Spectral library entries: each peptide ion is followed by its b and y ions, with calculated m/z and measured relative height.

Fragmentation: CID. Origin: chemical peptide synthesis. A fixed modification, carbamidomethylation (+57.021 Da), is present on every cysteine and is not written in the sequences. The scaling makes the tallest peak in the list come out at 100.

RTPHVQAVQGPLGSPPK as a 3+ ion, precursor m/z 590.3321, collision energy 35
171.113	1	y3^2
178.108	1	b3^2
243.140	1	y5^2
244.166	5	y2
246.638	8	b4^2
258.156	8	b2
296.172	8	b5^2
341.218	31	y3
348.208	6	y7^2
355.209	2	b3
360.201	58	b6^2
395.720	100	b7^2
428.250	4	y4
440.748	6	y9^2
445.254	63	b8^2
485.272	9	y5
490.282	4	y10^2
492.268	31	b4
509.283	42	b9^2
537.794	26	b10^2
586.320	1	b11^2
591.336	1	b5
598.356	5	y6
639.364	6	y13^2
642.862	8	b12^2
671.373	7	b13^2
695.409	25	y7
714.889	30	b14^2
719.395	6	b6
752.430	66	y8
756.420	4	y15^2
763.415	2	b15^2
790.432	10	b7
811.942	2	b16^2
880.489	44	y9
889.500	14	b8
979.557	12	y10
1017.559	4	b9
1050.594	13	y11
1074.580	2	b10
1171.633	1	b11
1178.653	2	y12
1277.721	1	y13
1414.780	1	y14
1428.771	1	b14

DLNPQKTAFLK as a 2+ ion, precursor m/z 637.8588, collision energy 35
229.118	7	b2
260.197	6	y2
290.179	1	y5^2
343.161	6	b3
348.687	1	b6^2
354.226	3	y6^2
399.211	1	b7^2
407.265	6	y3
418.255	1	y7^2
434.730	1	b8^2
440.214	1	b4
466.782	61	y8^2
478.302	6	y4
508.264	1	b9^2
523.803	55	y9^2
564.806	1	b10^2
568.273	1	b5
579.350	15	y5
580.345	68	y10^2
696.367	1	b6
707.445	13	y6
797.415	2	b7
835.504	5	y7
868.452	5	b8
932.556	100	y8
1015.521	11	b9
1046.599	9	y9
1128.605	9	b10
1159.683	1	y10

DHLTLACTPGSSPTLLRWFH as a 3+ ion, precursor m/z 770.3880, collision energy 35
234.116	1	b4^2
245.116	2	y3^2
253.093	18	b2
303.145	3	y2
323.166	2	y4^2
326.177	4	b6^2
366.177	17	b3
406.192	2	b7^2
436.250	2	y6^2
456.716	4	b8^2
467.225	9	b4
489.224	4	y3
505.242	3	b9^2
535.301	16	y8^2
577.269	5	b11^2
578.817	7	y9^2
580.309	12	b5
620.785	7	b12^2
622.333	9	y10^2
645.326	12	y4
651.346	26	b6
669.311	14	b13^2
699.370	69	y12^2
719.835	18	b14^2
749.894	77	y13^2
758.410	73	y5
776.377	3	b15^2
811.377	16	b7
829.909	41	y14^2
865.428	76	y15^2
871.494	14	y6
912.424	17	b8
921.970	27	y16^2
972.493	100	y17^2
972.541	100	y7
1004.009	11	b18^2
1009.477	6	b9
1029.036	75	y18^2
1066.499	3	b10
1069.594	31	y8
1077.544	38	b19^2
1097.565	3	y19^2
1153.531	3	b11
1156.626	6	y9
1240.563	4	b12
1243.658	6	y10
1300.680	3	y11
1337.615	1	b13
1397.732	7	y12
1438.663	1	b14
1498.780	1	y13
1551.747	1	b15
1664.831	1	b16
1729.848	1	y15
1842.932	1	y16

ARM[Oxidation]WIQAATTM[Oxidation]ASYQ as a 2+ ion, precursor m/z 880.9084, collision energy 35
310.140	16	y2
375.181	2	b3
397.172	7	y3
437.224	1	b7^2
468.209	11	y4
523.266	1	b9^2
561.260	10	b4
615.244	20	y5
647.308	7	b11^2
674.344	68	b5
682.826	8	b12^2
716.292	38	y6
726.342	17	b13^2
802.403	47	b6
807.874	52	b14^2
817.340	58	y7
845.390	9	y14^2
873.440	20	b7
888.377	4	y8
944.477	100	b8
959.414	29	y9
1045.525	53	b9
1087.472	40	y10
1146.572	37	b10
1200.557	8	y11
1293.608	35	b11
1364.645	33	b12
1386.636	3	y12
1451.677	38	b13
1533.671	2	y13
1614.740	12	b14

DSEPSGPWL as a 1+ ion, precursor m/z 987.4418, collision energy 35
318.181	1	y2
332.109	1	b3
415.234	9	y3
472.255	6	y4
516.194	1	b5
559.287	2	y5
573.215	1	b6
656.340	100	y6
670.268	1	b7
785.383	7	y7
856.347	51	b8
872.415	3	y8

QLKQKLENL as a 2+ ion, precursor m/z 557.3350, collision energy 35
242.150	18	b2
246.145	71	y2
249.655	1	b4^2
370.245	9	b3
372.716	5	y6^2
375.187	22	y3
436.764	80	y7^2
488.271	35	y4
491.788	100	b8^2
493.306	32	y8^2
498.303	18	b4
616.366	51	y5
626.398	12	b5
739.482	19	b6
744.425	99	y6
868.525	36	b7
872.520	90	y7
982.568	3	b8
985.604	2	y8

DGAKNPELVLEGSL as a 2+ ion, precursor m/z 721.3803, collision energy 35
219.134	2	y2
244.093	1	b3
276.155	5	y3
372.188	4	b4
405.198	12	y4
413.209	3	b8^2
462.743	12	b9^2
486.231	13	b5
518.282	58	y5
519.285	25	b10^2
583.806	18	b11^2
599.838	11	y11^2
612.317	15	b12^2
617.350	18	y6
635.356	3	y12^2
655.833	45	b13^2
663.867	9	y13^2
712.326	21	b7
730.435	3	y7
825.410	28	b8
859.477	1	y8
924.479	100	b9
956.530	11	y9
1037.563	38	b10
1070.573	8	y10
1166.605	18	b11
1198.668	2	y11
1223.627	5	b12
1269.705	1	y12
1310.659	1	b13
1326.726	1	y13

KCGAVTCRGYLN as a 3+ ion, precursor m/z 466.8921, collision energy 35
133.061	3	y1
145.070	1	b2^2
209.099	1	b4^2
246.145	6	y2
258.634	1	b5^2
289.133	1	b2
309.157	2	b6^2
311.669	1	y5^2
389.173	1	b7^2
391.684	1	y6^2
409.208	1	y3
417.191	3	b4
442.208	3	y7^2
466.230	1	y4
467.223	1	b8^2
491.742	1	y8^2
495.734	3	b9^2
516.260	3	b5
527.261	2	y9^2
577.266	42	b10^2
617.308	3	b6
622.331	1	y5
633.808	100	b11^2
635.787	6	y11^2
777.338	1	b7
782.361	1	y6
883.409	1	y7
982.477	1	y8
990.461	1	b9

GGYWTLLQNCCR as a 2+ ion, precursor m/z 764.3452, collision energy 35
278.114	2	b3
335.150	12	y2
464.193	9	b4
482.229	1	y7^2
495.180	30	y3
532.752	2	y8^2
565.241	11	b5
609.223	90	y4
625.792	28	y9^2
678.325	37	b6
707.324	9	y10^2
735.834	12	y11^2
737.282	100	y5
791.409	44	b7
850.366	94	y6
919.467	37	b8
963.450	37	y7
1033.510	15	b9
1064.498	37	y8
1193.541	8	b10
1250.577	2	y9
1353.571	7	b11
1413.640	1	y10

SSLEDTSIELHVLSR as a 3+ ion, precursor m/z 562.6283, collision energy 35
175.071	4	b2
175.119	4	y1
188.121	1	y3^2
237.655	1	y4^2
262.151	1	y2
288.155	3	b3
306.185	1	y5^2
362.727	3	y6^2
375.235	2	y3
417.198	6	b4
427.248	11	y7^2
474.303	3	y4
483.790	6	y8^2
527.306	16	y9^2
532.225	7	b5
577.830	18	y10^2
611.362	1	y5
633.273	2	b6
635.344	65	y11^2
656.325	1	b12^2
699.865	100	y12^2
712.867	2	b13^2
720.305	2	b7
724.446	1	y6
833.389	2	b8
853.489	2	y7
962.431	1	b9
1053.605	1	y9
1269.680	1	y11

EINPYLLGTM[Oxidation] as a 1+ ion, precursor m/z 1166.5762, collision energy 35
324.122	1	y3
357.177	2	b3
437.206	12	y4
454.230	1	b4
550.291	16	y5
617.293	8	b5
713.354	33	y6
730.377	63	b6
810.407	74	y7
843.461	100	b7
900.483	21	b8
924.450	24	y8
1001.530	42	b9
1037.534	1	y9

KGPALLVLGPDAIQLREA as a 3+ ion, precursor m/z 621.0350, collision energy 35
186.124	1	b2
219.098	4	y2
234.152	1	b5^2
283.176	1	b3
290.694	1	b6^2
308.674	6	y5^2
340.229	3	b7^2
354.214	1	b4
365.216	7	y6^2
375.199	41	y3
396.771	4	b8^2
400.735	2	y7^2
425.281	9	b9^2
458.248	1	y8^2
467.298	11	b5
473.808	3	b10^2
488.283	58	y4
531.321	8	b11^2
535.285	1	y10^2
566.840	44	b12^2
580.382	17	b6
591.828	79	y11^2
616.341	1	y5
623.382	2	b13^2
641.362	4	y12^2
679.450	37	b7
687.411	35	b14^2
697.904	4	y13^2
729.425	33	y6
743.953	26	b15^2
754.446	1	y14^2
789.964	1	y15^2
792.534	38	b8
800.462	9	y7
822.004	100	b16^2
838.491	1	y16^2
849.556	38	b9
867.001	1	y17^2
886.525	25	b17^2
915.489	3	y8
946.608	1	b10
1012.542	11	y9
1061.635	2	b11
1069.564	8	y10
1132.672	9	b12
1182.648	1	y11
1245.757	6	b13
1281.716	1	y12
1373.815	1	b14
1394.800	1	y13
1486.899	1	b15